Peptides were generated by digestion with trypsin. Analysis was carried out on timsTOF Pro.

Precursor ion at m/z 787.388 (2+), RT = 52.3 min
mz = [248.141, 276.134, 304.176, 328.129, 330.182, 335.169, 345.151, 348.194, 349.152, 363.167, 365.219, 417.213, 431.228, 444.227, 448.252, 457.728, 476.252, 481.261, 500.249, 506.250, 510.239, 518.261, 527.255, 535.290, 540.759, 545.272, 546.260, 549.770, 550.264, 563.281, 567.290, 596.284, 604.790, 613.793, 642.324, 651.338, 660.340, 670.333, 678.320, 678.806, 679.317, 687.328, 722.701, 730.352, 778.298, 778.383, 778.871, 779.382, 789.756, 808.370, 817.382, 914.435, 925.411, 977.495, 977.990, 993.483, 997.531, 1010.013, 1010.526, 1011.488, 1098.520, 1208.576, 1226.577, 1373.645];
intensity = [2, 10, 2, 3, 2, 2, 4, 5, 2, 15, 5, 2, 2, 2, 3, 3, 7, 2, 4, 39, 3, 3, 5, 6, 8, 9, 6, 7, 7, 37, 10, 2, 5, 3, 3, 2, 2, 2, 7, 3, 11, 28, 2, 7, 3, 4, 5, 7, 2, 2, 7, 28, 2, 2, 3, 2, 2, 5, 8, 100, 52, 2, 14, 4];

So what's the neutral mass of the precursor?
1572.761 Da. Working: subtract the proton mass 1.00728 from the m/z, then multiply by 2.

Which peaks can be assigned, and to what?
567.290 = y5 | 730.352 = y6 +Y | 817.382 = y7 +S | 914.435 = y8 +P | 457.728 = y8 2+ | 1011.488 = y9 +P | 506.250 = y9 2+ | 1098.520 = y10 +S | 549.770 = y10 2+ | 1226.577 = y11 +Q | 613.793 = y11 2+ | 1373.645 = y12 +F | 687.328 = y12 2+ | 348.194 = b3 +TVF | 476.252 = b4 +Q | 563.281 = b5 +S | 660.340 = b6 +P | 550.264 = y5-NH3 | 993.483 = y9-H2O | 540.759 = y10-H2O 2+ | 1208.576 = y11-H2O | 604.790 = y11-H2O 2+ | 678.320 = y12-H2O 2+ | 678.806 = y12-NH3 2+ | 330.182 = b3-H2O | 545.272 = b5-H2O | 546.260 = b5-NH3 | 642.324 = b6-H2O | 448.252 = a4 | 535.290 = a5 | 778.383 = prec-H2O 2+ | 778.871 = prec-NH3 2+ | 248.141 = FQ-CO internal | 276.134 = FQ internal | 363.167 = FQS internal

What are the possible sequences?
{"TVFQSPPSYSFGTR": "99%"}